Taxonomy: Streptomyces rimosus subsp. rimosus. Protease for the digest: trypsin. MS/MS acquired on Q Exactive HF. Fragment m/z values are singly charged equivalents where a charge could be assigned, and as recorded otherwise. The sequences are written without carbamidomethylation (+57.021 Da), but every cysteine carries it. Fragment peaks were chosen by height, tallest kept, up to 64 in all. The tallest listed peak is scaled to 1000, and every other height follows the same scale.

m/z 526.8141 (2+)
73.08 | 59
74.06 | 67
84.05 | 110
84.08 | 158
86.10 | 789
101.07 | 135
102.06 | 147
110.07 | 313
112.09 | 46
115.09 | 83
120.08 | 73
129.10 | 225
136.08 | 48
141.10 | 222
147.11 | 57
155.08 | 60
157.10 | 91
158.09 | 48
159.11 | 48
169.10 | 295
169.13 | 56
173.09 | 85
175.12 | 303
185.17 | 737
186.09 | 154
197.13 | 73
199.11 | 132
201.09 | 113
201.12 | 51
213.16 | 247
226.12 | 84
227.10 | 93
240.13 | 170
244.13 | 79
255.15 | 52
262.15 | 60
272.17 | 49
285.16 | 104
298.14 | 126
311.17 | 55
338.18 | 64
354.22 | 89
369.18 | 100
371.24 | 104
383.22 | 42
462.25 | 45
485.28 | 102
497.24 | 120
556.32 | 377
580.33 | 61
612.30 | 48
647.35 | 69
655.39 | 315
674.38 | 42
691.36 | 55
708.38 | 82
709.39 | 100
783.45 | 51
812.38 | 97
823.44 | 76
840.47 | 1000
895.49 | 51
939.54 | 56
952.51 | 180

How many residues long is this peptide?
10 residues in total.

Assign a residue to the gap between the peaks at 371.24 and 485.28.
Spacing 114.04 -> asparagine (N), residue mass 114.04.

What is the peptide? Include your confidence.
{"LVGQVANPVR": "99%"}

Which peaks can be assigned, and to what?
84.05 is Q-NH3 immonium, 86.10 is L/I immonium, 101.07 is Q immonium, 112.09 is R-NH3 immonium, 129.10 is internal-VG-CO, 157.10 is internal-VG, 158.09 is y1-NH3, 169.13 is internal-PV-CO, 175.12 is y1, 185.17 is a2, 186.09 is internal-GQ, 197.13 is internal-PV, 213.16 is b2, 285.16 is internal-VGQ, 311.17 is internal-NPV, 354.22 is y3-NH3, 371.24 is y3, 485.28 is y4, 556.32 is y5, 655.39 is y6, 783.45 is y7, 823.44 is y8-NH3, 840.47 is y8, 939.54 is y9

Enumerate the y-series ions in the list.
y1, y3, y4, y5, y6, y7, y8 and y9.

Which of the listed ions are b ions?
b2.

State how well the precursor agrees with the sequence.
Calculated m/z 526.8142 implies an error of -0.2 ppm.

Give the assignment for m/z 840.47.
The annotation at m/z 840.47 is y8, which stands for the last 8 residues (GQVANPVR), charge 1+.